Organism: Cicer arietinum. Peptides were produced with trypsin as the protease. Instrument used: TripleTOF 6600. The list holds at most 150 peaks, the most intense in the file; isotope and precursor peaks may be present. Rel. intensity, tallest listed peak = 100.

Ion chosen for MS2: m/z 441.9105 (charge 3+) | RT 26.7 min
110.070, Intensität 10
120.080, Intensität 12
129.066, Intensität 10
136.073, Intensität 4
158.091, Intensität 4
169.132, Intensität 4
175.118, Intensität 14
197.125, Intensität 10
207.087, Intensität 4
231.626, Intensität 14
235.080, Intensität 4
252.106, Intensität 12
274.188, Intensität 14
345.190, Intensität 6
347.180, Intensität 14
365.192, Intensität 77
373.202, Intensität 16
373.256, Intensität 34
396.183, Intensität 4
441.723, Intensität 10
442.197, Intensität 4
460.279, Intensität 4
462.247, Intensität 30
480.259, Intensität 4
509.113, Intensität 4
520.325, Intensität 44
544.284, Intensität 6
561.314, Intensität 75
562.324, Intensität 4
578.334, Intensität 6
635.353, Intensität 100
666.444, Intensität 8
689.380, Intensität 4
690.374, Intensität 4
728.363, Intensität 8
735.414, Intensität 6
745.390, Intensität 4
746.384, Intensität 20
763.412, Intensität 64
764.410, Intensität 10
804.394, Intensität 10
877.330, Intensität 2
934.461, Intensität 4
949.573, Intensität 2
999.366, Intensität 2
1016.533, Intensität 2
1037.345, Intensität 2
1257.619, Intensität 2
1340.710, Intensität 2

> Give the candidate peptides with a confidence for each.
#1 HNLPVQDFVVR (99%)

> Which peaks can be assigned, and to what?
y1 (175.118), y2 (274.188), y3 (373.256), y4 (520.325), y5 (635.353), y6 (763.412), b2 (252.106), b3 (365.192), b4 (462.247), b4++ (231.626), b5 (561.314), b6 (689.380), b6++ (345.190), b7 (804.394), y1-NH3 (158.091), y6-H2O (745.390), y6-NH3 (746.384), y6-H2O++ (373.202), b2-NH3 (235.080), b3-H2O (347.180), b5-NH3 (544.284), immonium H (110.070), immonium F (120.080), y6 M+1 (764.410)

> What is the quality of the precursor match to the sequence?
The theoretical m/z is 441.9104, which gives an error of +0.1 ppm.

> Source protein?
Probable aspartyl aminopeptidase (LOC101500969, A0A1S2Y7P2), residues 404 to 414.